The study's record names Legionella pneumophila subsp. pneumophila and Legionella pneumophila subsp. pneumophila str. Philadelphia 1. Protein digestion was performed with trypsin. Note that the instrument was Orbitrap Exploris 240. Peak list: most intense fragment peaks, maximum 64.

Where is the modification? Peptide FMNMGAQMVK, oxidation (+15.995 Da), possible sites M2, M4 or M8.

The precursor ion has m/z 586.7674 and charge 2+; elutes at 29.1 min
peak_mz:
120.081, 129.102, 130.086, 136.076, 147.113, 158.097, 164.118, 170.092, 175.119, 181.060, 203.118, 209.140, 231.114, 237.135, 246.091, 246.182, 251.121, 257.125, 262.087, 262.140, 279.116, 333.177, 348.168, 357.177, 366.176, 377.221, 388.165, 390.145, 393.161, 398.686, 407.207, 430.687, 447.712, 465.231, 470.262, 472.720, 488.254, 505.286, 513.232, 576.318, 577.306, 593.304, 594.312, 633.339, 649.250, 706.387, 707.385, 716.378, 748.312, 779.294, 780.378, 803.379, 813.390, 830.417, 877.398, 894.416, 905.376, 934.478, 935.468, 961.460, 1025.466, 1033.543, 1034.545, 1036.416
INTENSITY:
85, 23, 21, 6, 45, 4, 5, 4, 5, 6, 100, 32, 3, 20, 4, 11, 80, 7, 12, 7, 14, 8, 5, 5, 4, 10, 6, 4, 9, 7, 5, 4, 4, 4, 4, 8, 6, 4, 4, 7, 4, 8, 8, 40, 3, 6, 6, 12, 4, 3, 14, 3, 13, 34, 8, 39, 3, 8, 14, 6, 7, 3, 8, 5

Modified at M4: FMNM(ox)GAQMVK. The modification must be on M4, not on M2, to fit b(2) at 279.116, y(7) at 780.378 and y(8) at 894.416. When tested against y(3) at 377.221, y(5) at 576.318 and y(6) at 633.339, the placement at M4 holds and the placement at M8 does not.

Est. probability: 99%
Marked peaks: {"immonium F": 120.081, "y(1)-H2O": 129.102, "y(1)-NH3": 130.086, "y(1)": 147.113, "int MV": 231.114, "int MN": 246.091, "y(2)": 246.182, "a(2)": 251.121, "int GAQ": 257.125, "int NM(ox)": 262.087, "b(2)": 279.116, "y(3)": 377.221, "int GAQM": 388.165, "int NM(ox)GA": 390.145, "b(3)": 393.161, "y(8)++": 447.712, "y(4)-NH3": 488.254, "y(4)": 505.286, "y(9)++": 513.232, "y(5)": 576.318, "y(6)": 633.339, "y(7)-CH4SO": 716.378, "b(7)-NH3": 779.294, "y(7)": 780.378, "y(8)-CH4SO": 830.417, "y(8)-NH3": 877.398, "y(8)": 894.416, "y(9)-CH4SO": 961.460, "y(9)": 1025.466}